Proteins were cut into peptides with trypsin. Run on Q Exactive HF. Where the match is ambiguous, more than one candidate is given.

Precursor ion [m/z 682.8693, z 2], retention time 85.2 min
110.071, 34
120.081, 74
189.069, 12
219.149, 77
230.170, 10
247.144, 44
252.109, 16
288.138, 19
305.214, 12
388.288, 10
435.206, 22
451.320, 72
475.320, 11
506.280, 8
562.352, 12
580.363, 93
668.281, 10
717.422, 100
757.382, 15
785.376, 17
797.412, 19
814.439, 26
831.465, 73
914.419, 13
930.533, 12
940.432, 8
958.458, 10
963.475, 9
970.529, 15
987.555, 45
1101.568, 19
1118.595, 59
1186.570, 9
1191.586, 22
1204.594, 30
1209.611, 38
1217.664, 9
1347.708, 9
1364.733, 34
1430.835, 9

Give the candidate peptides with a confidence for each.
FVMGVNHEK[+304.2071] (very strong)

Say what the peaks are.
[(110.071, "H immonium"), (120.081, "F immonium"), (189.069, "int. MG"), (219.149, "a2"), (247.144, "b2"), (252.109, "int. NH"), (288.138, "int. VMG"), (305.214, "cleaved tag"), (435.206, "b4"), (451.320, "y1"), (562.352, "y2-H2O"), (580.363, "y2"), (717.422, "y3"), (757.382, "a7"), (785.376, "b7"), (814.439, "y4-NH3"), (831.465, "y4"), (914.419, "b8"), (930.533, "y5"), (970.529, "y6-NH3"), (987.555, "y6"), (1101.568, "y7-NH3"), (1118.595, "y7"), (1217.664, "y8"), (1364.733, "precursor")]

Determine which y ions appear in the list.
y1, y2, y3, y4, y5, y6, y7 and y8.

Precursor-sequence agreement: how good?
The theoretical value, m/z 682.8694, yields a relative error of -0.2 ppm.

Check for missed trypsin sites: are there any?
Count: 0.

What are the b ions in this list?
b2, b4, b7 and b8.